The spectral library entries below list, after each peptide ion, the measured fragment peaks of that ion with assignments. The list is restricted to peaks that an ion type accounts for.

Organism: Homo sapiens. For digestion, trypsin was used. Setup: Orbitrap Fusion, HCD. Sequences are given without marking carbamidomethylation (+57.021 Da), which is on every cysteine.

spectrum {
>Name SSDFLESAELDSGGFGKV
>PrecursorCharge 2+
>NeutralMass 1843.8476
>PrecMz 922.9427
m/z	INTENSITY	annotation
186.125	155	GK internal
233.166	93	FL-CO internal
235.108	100	DF-CO internal
243.135	105	LE internal
246.182	95	y2
261.161	108	FL internal
263.104	133	DF internal
272.089	239	b3-H2O
290.099	565	b3
303.204	136	y3
350.136	71	SDF internal
376.189	77	DFL internal
390.203	62	FLE internal
409.173	302	a4
419.155	94	b4-H2O
437.169	310	b4
450.272	88	y4
477.237	59	FLES internal
505.229	100	DFLE internal
507.300	97	y5
522.258	155	a5
532.243	141	b5-H2O
550.253	196	b5
564.319	167	y6
651.351	418	y7
661.283	87	b6-H2O
679.295	113	b6
766.375	345	y8
819.350	66	b8-H2O
879.464	344	y9
990.487	98	y10-H2O
1008.503	419	y10
1079.542	467	y11
1148.552	113	y12-H2O
1166.574	1000	y12
1277.607	246	y13-H2O
1295.617	896	y13
1408.702	375	y14
}
Confidence: secure

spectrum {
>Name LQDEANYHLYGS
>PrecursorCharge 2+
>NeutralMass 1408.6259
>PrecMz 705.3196
m/z	INTENSITY	annotation
101.072	209	imm(Q)
102.056	142	imm(E)
110.072	521	imm(H)
136.076	733	imm(Y)
163.072	134	y2
225.124	558	b2-NH3
242.151	1000	b2
357.178	335	b3
414.215	244	YHL internal
528.259	140	NYHL internal
576.281	440	y5
639.771	130	y11-H2O 2+
739.345	175	y6
853.384	181	y7
924.423	233	y8
954.401	228	b8-NH3
971.425	162	b8
1053.469	197	y9
1168.496	865	y10
1279.533	208	y11-NH3
}
Confidence: secure